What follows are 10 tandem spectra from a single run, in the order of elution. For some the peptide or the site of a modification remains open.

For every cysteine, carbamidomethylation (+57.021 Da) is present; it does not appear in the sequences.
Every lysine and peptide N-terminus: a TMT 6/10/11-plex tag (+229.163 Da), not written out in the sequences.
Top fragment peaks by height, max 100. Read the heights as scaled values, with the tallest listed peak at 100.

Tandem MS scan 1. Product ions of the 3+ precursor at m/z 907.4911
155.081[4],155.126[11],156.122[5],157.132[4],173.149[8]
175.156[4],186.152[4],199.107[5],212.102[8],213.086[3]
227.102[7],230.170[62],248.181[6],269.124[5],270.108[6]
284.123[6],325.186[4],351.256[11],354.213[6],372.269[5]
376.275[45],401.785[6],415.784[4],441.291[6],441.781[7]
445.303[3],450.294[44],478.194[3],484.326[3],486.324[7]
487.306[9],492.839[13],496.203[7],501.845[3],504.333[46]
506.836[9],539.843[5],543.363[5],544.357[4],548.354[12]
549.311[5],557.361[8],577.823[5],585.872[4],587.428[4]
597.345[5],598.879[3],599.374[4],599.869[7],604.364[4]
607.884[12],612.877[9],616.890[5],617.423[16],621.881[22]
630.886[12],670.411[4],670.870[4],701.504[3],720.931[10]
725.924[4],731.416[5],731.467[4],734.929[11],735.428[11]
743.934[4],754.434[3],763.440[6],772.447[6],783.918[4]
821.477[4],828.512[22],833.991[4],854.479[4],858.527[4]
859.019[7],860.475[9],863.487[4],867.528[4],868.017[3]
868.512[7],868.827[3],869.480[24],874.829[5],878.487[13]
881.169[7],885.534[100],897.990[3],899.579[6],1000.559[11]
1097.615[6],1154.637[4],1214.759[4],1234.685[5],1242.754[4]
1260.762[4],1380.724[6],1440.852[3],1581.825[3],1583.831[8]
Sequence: KRSSIT(+79.97)EPEGPN(+0.98)GPNIQK - fairly high, 90%
Explained peaks:
155.081: internal GP
199.107: internal EP-CO
212.102: internal PN
213.086: internal PN(+0.98)
227.102: internal EP
230.170: intact tag
269.124: internal GPN
270.108: internal GPN(+0.98)
284.123: internal PEG
325.186: internal PNI
372.269: b2++
376.275: y1
415.784: b3++
450.294: b4-H2O++
486.324: y2-H2O
487.306: y2-NH3
496.203: internal PEGPN(+0.98)
504.333: y2
506.836: b5-H2O++
549.311: y8++
557.361: b6-H3PO4++
577.823: y9++
587.428: b1
597.345: b6-H2O++
617.423: y3
621.881: b7-H3PO4++
670.411: b8-H3PO4++
670.870: b7++
731.467: y4
734.929: b9-H3PO4++
735.428: b9-H3PO4++ isotope
763.440: b10-H3PO4++
783.918: b9++
828.512: y5
868.512: y6-NH3
869.480: b12-H3PO4++
874.829: precursor-H3PO4+++
885.534: y6
897.990: b13-H3PO4++
899.579: b4-H2O
1000.559: y7
1097.615: y8
1154.637: y9
1242.754: b7-H3PO4
1380.724: y11

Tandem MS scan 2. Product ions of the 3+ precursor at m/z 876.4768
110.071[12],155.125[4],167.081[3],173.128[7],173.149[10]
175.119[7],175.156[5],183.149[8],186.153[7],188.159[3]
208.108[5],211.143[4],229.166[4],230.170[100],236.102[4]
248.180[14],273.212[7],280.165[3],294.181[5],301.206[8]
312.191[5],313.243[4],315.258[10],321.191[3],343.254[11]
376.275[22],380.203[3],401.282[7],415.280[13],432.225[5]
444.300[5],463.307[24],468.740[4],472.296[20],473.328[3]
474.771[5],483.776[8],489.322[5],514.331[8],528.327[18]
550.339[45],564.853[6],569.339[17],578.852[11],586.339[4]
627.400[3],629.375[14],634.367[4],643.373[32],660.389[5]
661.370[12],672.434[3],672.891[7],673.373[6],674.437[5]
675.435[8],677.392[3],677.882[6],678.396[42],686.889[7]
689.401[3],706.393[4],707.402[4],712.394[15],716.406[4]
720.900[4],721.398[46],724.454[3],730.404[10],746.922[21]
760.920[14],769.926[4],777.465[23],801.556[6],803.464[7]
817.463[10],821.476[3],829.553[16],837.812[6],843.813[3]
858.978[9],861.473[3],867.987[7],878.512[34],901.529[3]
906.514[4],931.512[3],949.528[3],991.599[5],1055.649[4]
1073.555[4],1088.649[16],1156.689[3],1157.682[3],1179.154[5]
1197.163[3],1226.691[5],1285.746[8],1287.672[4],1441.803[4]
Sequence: LEKPETQ(+0.98)S(+79.97)SPITVQSSK - fairly high, 90%
Explained peaks:
183.149: internal PI-CO
211.143: internal PI
230.170: intact tag
294.181: internal PIT-H2O
312.191: internal PIT
315.258: a1
343.254: b1
376.275: y1
415.280: b3++
444.300: a2
463.307: y2
472.296: b2
528.327: b5++
550.339: y3
578.852: b6++
634.367: b7-H2O++
643.373: b7++
660.389: y4-H2O
661.370: y4-NH3
677.882: b8-H3PO4++
678.396: y4
721.398: b9-H3PO4++
769.926: b10-H3PO4++
777.465: y5
801.556: a3
829.553: b3
843.813: precursor-H3PO4+++
878.512: y6
991.599: y7
1055.649: b5
1088.649: y8
1156.689: b6
1157.682: b6 isotope
1285.746: b7
1441.803: b9-H3PO4

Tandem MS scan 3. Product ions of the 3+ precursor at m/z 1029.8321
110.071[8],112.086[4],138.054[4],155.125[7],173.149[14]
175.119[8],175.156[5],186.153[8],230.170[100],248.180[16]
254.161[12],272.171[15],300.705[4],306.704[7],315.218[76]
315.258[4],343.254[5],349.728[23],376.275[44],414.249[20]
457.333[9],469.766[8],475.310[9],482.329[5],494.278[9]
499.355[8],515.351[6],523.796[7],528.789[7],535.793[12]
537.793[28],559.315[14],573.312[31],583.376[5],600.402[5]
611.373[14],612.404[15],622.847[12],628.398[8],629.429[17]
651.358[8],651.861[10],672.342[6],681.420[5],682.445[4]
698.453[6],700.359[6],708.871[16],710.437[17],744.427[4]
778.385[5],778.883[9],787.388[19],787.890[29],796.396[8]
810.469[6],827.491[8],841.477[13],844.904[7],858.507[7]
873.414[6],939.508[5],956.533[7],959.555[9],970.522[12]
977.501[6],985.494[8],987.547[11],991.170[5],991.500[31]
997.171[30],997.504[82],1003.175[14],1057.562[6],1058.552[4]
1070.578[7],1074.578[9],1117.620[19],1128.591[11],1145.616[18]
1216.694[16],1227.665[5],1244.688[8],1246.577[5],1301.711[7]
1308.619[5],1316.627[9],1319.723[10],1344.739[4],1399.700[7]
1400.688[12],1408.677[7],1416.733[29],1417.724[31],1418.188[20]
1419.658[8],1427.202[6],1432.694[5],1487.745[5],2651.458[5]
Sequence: LREVMESAVGNSSGSGQNEES(+79.97)PRK with an M+1 precursor - fairly high, 95%
Explained peaks:
112.086: immonium R-NH3
230.170: intact tag
254.161: internal PR
306.704: y3-NH3++
315.218: y3++
315.258: a1
343.254: b1
349.728: y4-H3PO4++
376.275: y1
414.249: y5-H3PO4++
482.329: b2-NH3
494.278: b6++
499.355: b2
515.351: y2-NH3
528.789: b7-H2O++
535.793: y7-H3PO4++
537.793: b7++
573.312: b8++
600.402: a3
611.373: b3-NH3
612.404: y3-NH3
622.847: b9++
628.398: b3
629.429: y3
651.358: b10++
651.861: b10++ isotope
698.453: y4-H3PO4
700.359: y11-H3PO4++
710.437: b4-NH3
787.388: y13-H3PO4++
787.890: y13-H3PO4++ isotope
827.491: y5-H3PO4
841.477: b5-NH3
858.507: b5
956.533: y6-H3PO4
959.555: a6
970.522: b6-NH3
987.547: b6
1057.562: b7-NH3
1070.578: y7-H3PO4
1074.578: b7
1117.620: a8
1128.591: b8-NH3
1145.616: b8
1216.694: a9
1227.665: b9-NH3
1244.688: b9
1301.711: b10
1399.700: y11-H3PO4

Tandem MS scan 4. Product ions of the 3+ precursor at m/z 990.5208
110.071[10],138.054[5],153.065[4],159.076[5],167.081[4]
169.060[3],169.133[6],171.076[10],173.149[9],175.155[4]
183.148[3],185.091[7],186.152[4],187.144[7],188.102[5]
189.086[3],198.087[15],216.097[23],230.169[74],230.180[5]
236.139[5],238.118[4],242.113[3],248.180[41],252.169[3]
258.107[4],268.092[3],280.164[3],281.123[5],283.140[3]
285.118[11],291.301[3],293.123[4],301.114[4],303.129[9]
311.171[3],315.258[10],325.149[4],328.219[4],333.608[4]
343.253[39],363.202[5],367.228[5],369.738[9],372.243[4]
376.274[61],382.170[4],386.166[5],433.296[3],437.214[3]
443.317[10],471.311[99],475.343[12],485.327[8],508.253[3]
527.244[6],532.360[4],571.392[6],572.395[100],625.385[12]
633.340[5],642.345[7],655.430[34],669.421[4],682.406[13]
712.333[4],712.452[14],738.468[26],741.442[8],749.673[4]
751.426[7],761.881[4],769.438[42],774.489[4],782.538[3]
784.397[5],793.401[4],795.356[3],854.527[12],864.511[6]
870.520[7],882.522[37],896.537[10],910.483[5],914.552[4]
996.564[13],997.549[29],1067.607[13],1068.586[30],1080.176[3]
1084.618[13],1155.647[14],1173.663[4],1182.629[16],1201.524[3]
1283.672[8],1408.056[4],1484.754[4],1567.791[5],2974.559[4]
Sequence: LQPGGSLN(+0.98)ANT(+79.97)SNTIASTSATTPVK - low, 50%; or LQPGGSLNAN(+0.98)T(+79.97)SNTIASTSATTPVK - low, 40%
Explained peaks under the best match:
159.076: internal AS
171.076: internal ST-H2O
188.102: internal NT-CO
189.086: internal ST
198.087: internal NT-H2O
216.097: internal NT
230.169: intact tag
283.140: internal QPG
285.118: internal SNT-H2O
301.114: internal N(+0.98)AN
303.129: internal SNT
315.258: a1
328.219: y4-H2O++
343.253: b1
376.274: y1
443.317: a2
471.311: b2
475.343: y2
527.244: internal PGGSLN(+0.98)
572.395: y3
625.385: b4
655.430: y4-H2O
682.406: b5
741.442: a6
751.426: b6-H2O
769.438: b6
774.489: y5
854.527: a7
864.511: b7-H2O
882.522: b7
914.552: y7-H2O
997.549: b8
1068.586: b9
1173.663: y10-H2O
1182.629: b10
1567.791: b14-H3PO4

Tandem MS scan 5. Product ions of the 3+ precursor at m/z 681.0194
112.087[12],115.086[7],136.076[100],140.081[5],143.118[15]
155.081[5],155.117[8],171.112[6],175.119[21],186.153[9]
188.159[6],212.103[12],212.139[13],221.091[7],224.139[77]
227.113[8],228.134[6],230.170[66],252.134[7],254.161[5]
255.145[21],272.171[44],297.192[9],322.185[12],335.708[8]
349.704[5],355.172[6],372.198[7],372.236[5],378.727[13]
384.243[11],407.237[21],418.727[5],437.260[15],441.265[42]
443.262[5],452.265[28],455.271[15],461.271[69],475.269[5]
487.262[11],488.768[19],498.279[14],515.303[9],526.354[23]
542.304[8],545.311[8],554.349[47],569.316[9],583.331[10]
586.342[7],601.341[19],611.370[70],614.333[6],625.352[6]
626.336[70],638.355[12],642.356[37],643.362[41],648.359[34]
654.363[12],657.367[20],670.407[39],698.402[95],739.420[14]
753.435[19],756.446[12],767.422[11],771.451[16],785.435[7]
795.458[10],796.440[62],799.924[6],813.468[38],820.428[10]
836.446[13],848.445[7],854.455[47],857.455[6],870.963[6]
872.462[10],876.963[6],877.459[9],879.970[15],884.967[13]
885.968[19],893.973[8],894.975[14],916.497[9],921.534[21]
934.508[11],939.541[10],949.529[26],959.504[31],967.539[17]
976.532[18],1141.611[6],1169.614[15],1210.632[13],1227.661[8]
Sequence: PGGLGSSS(+79.97)LYGLGASRPR - fairly high, 95%; or PGGLGSS(+79.97)SLYGLGASRPR - very low, 5%
The doubt is over which residue is modified.
Explained peaks under the best match:
112.087: immonium R-NH3
136.076: immonium Y
143.118: internal GL-CO
171.112: internal GL
175.119: y1
221.091: internal YG
228.134: internal GGL
230.170: intact tag
254.161: y2-H2O
255.145: y2-NH3
272.171: y2
322.185: y6++
372.198: internal GASR
378.727: y7++
384.243: b2
407.237: y8++
441.265: b3
488.768: y9++
498.279: y4-NH3
515.303: y4
526.354: a4
545.311: y10++
554.349: b4
569.316: y5-NH3
586.342: y5
611.370: b5
625.352: y6-H2O
626.336: y6-NH3
643.362: y6
648.359: precursor-H3PO4+++
670.407: a6
698.402: b6
739.420: y7-NH3
756.446: y7
767.422: b7-H2O
785.435: b7
795.458: y8-H2O
796.440: y8-NH3
813.468: y8
836.446: b16-H3PO4++
854.455: b8-H3PO4
959.504: y9-NH3
967.539: b9-H3PO4
976.532: y9

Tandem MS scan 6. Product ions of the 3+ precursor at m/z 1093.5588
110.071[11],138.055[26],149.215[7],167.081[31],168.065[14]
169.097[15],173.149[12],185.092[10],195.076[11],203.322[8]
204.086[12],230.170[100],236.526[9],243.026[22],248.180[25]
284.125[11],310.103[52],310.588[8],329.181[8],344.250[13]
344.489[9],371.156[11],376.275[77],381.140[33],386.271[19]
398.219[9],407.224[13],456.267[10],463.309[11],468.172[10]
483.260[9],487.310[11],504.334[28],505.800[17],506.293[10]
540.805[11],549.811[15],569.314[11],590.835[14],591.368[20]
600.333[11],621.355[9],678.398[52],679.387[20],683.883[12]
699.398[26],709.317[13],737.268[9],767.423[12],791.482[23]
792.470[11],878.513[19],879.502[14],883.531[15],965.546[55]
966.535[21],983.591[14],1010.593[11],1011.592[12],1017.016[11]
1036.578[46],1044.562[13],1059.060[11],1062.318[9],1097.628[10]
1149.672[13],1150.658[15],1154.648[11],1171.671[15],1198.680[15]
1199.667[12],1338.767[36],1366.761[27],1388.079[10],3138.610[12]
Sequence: RTPNNVVSTPAPS(+79.97)PDASQLASSLSSQK with an M+1 precursor - low, 45%; or RTPN(+0.98)NVVSTPAPS(+79.97)PDASQLASSLSSQK - very low, 25%; or RTPNNVVSTPAPSPDAS(+79.97)QLASSLSSQK with an M+1 precursor - very low, 20%
Explained peaks under the best match:
230.170: intact tag
284.125: internal PDA
329.181: internal SQL
371.156: internal PDAS
376.275: y1
386.271: b1
398.219: b5-NH3++
456.267: b6++
504.334: y2
505.800: b7++
540.805: b8-NH3++
590.835: b9-H2O++
591.368: y3
678.398: y4
683.883: b11++
791.482: y5
878.513: y6
965.546: y7
1010.593: b7
1011.592: b7 isotope
1036.578: y8
1097.628: b8
1149.672: y9
1198.680: b9
1338.767: a11
1366.761: b11

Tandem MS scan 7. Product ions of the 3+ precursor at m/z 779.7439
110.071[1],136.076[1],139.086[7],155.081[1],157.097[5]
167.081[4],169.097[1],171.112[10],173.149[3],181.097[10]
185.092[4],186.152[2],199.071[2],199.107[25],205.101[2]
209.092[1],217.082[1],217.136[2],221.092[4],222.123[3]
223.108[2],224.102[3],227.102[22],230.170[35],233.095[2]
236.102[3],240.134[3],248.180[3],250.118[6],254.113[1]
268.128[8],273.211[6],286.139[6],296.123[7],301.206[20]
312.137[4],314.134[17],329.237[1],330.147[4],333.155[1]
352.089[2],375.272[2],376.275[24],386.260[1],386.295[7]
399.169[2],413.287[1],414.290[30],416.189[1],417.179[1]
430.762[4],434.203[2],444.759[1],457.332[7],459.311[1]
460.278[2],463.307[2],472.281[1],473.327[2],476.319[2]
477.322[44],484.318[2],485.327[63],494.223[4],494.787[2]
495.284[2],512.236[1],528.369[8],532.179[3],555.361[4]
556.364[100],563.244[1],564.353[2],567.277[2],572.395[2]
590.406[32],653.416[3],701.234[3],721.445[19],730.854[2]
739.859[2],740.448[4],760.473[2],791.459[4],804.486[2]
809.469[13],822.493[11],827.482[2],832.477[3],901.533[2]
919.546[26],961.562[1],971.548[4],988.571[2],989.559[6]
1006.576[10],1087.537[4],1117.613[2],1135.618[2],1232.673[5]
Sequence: ALAAPSS(+79.97)PTPESPTMLTK - low, 55%; or ALAAPSSPT(+79.97)PESPTMLTK - low, 40%
The doubt is over which residue is modified.
Explained peaks under the best match:
157.097: internal PS-CO
167.081: internal PS-H2O
169.097: internal AP
171.112: internal PT-CO
181.097: internal PT-H2O
185.092: internal PS
199.071: internal ES-H2O
199.107: internal PT
205.101: internal TM-CO
209.092: internal PE-H2O
217.082: internal ES
227.102: internal PE
230.170: intact tag
233.095: internal TM
240.134: internal AAP
268.128: internal SPT-H2O
273.211: a1
286.139: internal SPT
296.123: internal PES-H2O
301.206: b1
312.137: internal PTM-H2O
314.134: internal PES
330.147: internal PTM
352.089: internal PSS(+79.97)
376.275: y1
386.295: a2
414.290: b2
417.179: internal SPTM
457.332: a3
459.311: y2-H2O
460.278: y6++
477.322: y2
485.327: b3
494.787: y7-H2O++
495.284: y7-NH3++
512.236: internal PTPES
528.369: a4
556.364: b4
572.395: y3-H2O
590.406: y3
653.416: b5
721.445: y4
740.448: b6
804.486: y5-H2O
809.469: b7-H3PO4
822.493: y5
901.533: y6-H2O
919.546: y6
988.571: y7-H2O
989.559: y7-NH3
1006.576: y7
1087.537: b9-H2O
1117.613: y8-H2O
1135.618: y8
1232.673: y9

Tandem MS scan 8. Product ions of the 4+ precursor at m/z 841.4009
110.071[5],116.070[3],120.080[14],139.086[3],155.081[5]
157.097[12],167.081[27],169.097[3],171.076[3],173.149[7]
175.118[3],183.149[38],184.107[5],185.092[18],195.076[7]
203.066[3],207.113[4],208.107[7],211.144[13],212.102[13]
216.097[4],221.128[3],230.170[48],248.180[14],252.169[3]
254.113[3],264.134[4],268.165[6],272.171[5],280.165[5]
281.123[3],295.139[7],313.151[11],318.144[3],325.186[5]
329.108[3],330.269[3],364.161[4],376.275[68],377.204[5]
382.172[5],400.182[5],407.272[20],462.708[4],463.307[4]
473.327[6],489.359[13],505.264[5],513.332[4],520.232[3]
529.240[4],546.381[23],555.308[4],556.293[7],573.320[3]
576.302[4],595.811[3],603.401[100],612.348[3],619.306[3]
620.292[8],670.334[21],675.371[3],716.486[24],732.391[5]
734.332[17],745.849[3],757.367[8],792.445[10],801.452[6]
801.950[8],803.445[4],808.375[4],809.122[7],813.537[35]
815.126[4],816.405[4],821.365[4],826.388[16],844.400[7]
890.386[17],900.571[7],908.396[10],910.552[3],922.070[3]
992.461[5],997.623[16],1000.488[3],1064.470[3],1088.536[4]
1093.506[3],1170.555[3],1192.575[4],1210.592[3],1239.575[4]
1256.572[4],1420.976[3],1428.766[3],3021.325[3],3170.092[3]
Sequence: M(+15.99)QN(+0.98)NSSPSISPNTSFT(+79.97)SDGSPSPLGGIK - low, 45%; or M(+15.99)QNN(+0.98)SSPSISPNTSFT(+79.97)SDGSPSPLGGIK - low, 45%
Explained peaks under the best match:
120.080: immonium F
157.097: internal SP-CO
167.081: internal SP-H2O
183.149: internal PL-CO
184.107: internal PN-CO
185.092: internal SP
203.066: internal SD
211.144: internal PL
212.102: internal PN
216.097: internal NT
230.170: intact tag
268.165: internal PLG
295.139: internal PNT-H2O
313.151: internal PNT
325.186: internal PLGG
376.275: y1
377.204: b1
400.182: internal SPNT
407.272: y6++
489.359: y2
505.264: b2
546.381: y3
556.293: b3-CH4SO
603.401: y4
620.292: b3
670.334: b4-CH4SO
716.486: y5
734.332: b4
757.367: b5-CH4SO
813.537: y6
821.365: b5
844.400: b6-CH4SO
890.386: b6-H2O
900.571: y7
908.396: b6
997.623: y8

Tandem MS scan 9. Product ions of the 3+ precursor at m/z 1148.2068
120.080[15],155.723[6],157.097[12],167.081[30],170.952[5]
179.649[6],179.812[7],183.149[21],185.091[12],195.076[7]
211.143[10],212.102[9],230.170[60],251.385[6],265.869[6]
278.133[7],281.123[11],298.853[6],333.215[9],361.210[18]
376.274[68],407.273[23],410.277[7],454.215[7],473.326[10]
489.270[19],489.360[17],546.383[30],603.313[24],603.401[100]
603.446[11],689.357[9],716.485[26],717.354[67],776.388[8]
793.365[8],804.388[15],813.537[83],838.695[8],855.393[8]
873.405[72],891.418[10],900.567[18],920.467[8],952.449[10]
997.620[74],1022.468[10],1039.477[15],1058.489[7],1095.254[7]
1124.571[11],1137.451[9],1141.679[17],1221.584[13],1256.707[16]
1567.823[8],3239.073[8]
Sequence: MQNNSSPS(+79.97)IS(+79.97)P(+15.99)NTSFTSDGSPSPLGGIK with an M+1 precursor - low, 55%; or MQNNSSP(+15.99)S(+79.97)IS(+79.97)PNTSFTSDGSPSPLGGIK with an M+1 precursor - low, 40%
The doubt is over which residue is modified.
Explained peaks under the best match:
120.080: immonium F
157.097: internal SP-CO
167.081: internal SP-H2O
183.149: internal PL-CO
185.091: internal SP
211.143: internal PL
230.170: intact tag
333.215: a1
361.210: b1
376.274: y1
407.273: y6++
489.270: b2
489.360: y2
546.383: y3
603.313: b3
603.401: y4
689.357: a4
716.485: y5
717.354: b4
776.388: a5
804.388: b5
813.537: y6
873.405: b6-H2O
891.418: b6
900.567: y7
997.620: y8
1137.451: b8-H2O
1141.679: y10
1256.707: y11

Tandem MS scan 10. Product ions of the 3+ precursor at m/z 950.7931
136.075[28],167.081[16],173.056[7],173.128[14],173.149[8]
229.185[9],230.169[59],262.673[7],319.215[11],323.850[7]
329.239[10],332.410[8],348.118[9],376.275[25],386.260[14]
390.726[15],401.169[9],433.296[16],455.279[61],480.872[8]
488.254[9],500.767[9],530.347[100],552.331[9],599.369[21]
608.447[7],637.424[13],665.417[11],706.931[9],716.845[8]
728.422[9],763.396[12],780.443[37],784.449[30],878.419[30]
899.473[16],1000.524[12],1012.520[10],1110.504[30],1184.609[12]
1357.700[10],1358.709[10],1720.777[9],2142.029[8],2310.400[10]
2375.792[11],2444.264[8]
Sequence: VGS(+79.97)PLDYSLVDLPSTNGQS(+79.97)PGK with an M+1 precursor - fairly high, 95%
Explained peaks:
136.075: immonium Y
230.169: intact tag
329.239: b1
376.275: y1
386.260: b2
433.296: y2
455.279: b3-H3PO4
530.347: y3
552.331: b4-H3PO4
599.369: y4-H3PO4
665.417: b5-H3PO4
763.396: b5
780.443: b6-H3PO4
784.449: y6-H3PO4
878.419: b6
1110.504: b8-H2O

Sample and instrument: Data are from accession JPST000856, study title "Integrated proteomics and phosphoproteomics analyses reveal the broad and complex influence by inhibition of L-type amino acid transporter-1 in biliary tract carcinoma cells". The sample derives from Homo sapiens. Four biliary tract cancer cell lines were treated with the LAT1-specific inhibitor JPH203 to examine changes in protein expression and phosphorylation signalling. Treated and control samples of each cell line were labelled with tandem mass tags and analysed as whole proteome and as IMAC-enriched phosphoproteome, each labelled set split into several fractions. Experimental condition: strain: HuCCT1; material: biliary tract cancer cells; extract: IMAC phosphopeptide enrichment. Proteolysis: trypsin. Instrument used: Q Exactive.